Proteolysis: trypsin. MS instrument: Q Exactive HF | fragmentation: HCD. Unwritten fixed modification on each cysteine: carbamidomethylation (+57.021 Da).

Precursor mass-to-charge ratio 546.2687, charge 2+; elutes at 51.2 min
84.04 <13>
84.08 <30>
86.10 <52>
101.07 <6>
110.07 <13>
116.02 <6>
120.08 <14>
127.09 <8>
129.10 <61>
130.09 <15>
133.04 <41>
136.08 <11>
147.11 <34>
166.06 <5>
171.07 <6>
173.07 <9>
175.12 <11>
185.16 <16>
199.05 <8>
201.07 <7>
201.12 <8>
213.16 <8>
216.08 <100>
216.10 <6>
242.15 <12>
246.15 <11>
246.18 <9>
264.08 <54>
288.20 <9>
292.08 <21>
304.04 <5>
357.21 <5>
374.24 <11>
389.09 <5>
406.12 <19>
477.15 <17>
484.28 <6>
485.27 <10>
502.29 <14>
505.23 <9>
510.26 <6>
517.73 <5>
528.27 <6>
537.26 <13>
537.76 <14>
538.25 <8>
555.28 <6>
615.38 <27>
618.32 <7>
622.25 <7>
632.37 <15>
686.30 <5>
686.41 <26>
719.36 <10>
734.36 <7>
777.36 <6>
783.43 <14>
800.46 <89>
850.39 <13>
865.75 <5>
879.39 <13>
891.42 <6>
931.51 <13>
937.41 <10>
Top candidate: CMNALQQVK
ID confidence: 99%
Alternative assignments: none
Chemical formula: C44H78N14O14S2
Calculated mass: 1090.5263 Da
Precursor mass error: -3.2 ppm
Bond coverage: 8 of 8
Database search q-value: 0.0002
Observed mass: 1090.523 Da
Peak annotations: 147.11 (y1 +K); 246.18 (y2 +V); 374.24 (y3 +Q); 502.29 (y4 +Q); 615.38 (y5 +L); 686.41 (y6 +A); 800.46 (y7 +N); 931.51 (y8 +M); 292.08 (b2 +CM); 406.12 (b3 +N); 477.15 (b4 +A); 129.10 (y1-H2O); 130.09 (y1-NH3); 357.21 (y3-NH3); 484.28 (y4-H2O); 485.27 (y4-NH3); 783.43 (y7-NH3); 389.09 (b3-NH3); 133.04 (a1); 264.08 (a2); 537.26 (precursor-H2O(2+)); 537.76 (precursor-NH3(2+)); 242.15 (internal LQ); 84.04 (Q-NH3 immonium); 84.08 (K-NH3 immonium); 86.10 (L/I immonium); 101.07 (Q immonium)